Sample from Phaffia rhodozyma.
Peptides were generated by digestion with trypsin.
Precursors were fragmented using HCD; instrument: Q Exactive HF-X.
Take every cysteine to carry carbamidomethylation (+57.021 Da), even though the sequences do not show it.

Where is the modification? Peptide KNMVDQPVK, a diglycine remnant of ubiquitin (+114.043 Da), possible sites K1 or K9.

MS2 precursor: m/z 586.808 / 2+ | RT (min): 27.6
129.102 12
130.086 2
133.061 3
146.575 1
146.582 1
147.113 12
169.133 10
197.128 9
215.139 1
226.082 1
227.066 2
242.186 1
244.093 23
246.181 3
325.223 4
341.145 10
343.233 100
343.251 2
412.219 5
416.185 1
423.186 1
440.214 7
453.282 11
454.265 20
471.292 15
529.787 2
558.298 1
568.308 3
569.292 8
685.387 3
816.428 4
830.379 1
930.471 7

The ion evidence from y1 at 147.113, y3 at 343.233 and y4 at 471.292 matches a modified K1 and not a modification on K9. The modification is assigned to K1: K[GG]NMVDQPVK.

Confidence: 99%
Peak labels:
129.102,y1-H2O
130.086,y1-NH3
147.113,y1
169.133,int. PV-CO
197.128,int. PV
244.093,int. DQ
246.181,y2
325.223,y3-H2O
341.145,int. DQP
343.233,y3
440.214,int. VDQP
453.282,y4-H2O
454.265,y4-NH3
471.292,y4
568.308,y5-H2O
569.292,b4-H2O
685.387,y6
816.428,y7
830.379,b6
930.471,y8